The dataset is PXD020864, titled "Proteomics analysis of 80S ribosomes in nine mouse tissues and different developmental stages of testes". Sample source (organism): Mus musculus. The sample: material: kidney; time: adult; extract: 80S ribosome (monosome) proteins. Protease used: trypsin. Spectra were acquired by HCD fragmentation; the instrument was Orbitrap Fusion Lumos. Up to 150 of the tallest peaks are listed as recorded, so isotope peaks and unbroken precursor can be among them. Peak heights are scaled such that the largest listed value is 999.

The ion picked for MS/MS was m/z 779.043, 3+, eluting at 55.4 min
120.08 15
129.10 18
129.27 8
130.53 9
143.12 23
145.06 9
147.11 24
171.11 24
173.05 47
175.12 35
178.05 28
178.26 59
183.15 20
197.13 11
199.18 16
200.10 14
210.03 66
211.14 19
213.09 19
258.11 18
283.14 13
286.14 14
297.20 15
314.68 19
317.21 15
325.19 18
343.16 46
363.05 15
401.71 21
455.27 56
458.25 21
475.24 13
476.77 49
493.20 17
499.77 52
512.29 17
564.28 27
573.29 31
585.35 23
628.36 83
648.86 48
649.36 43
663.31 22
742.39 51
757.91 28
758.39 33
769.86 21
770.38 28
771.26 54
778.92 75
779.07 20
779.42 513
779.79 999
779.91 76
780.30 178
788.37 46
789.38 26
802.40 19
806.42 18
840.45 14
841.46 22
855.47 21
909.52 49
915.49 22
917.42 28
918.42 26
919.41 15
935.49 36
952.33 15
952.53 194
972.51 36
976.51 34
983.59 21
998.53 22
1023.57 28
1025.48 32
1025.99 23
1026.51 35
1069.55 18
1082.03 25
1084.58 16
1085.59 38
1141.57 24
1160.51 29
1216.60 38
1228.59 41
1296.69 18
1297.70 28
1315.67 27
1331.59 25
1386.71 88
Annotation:
175.12 → y1 +R
475.24 → y3 +YH
788.37 → y7
917.42 → y8 +E
1160.51 → y10 +NE
1025.48 → y19(2+)
1082.03 → y20(2+) +L
173.05 → b1 +[Carbamyl]-E
286.14 → b2 +L
343.16 → b3 +G
806.42 → b7
976.51 → b9 +AV
145.06 → a1
918.42 → y8 13C
1025.99 → y19(2+) 13C
Leading candidate: [Carbamyl]-ELGLVNHAVAQNEEGNAAYHR (confidence 0.90)
Modifications: carbamylation on the N-terminus | Chemical formula: C98H151N33O34 | Explained intensity: 10% | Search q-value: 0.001 | Source protein: Enoyl-CoA hydratase domain-containing protein 2, mitochondrial (Echdc2, Q3TLP5) | Species: Mus musculus | Order taken from the database: L4-H7, A8-V9, A10-Q11, N12-E13, G15-A18, Y19-H20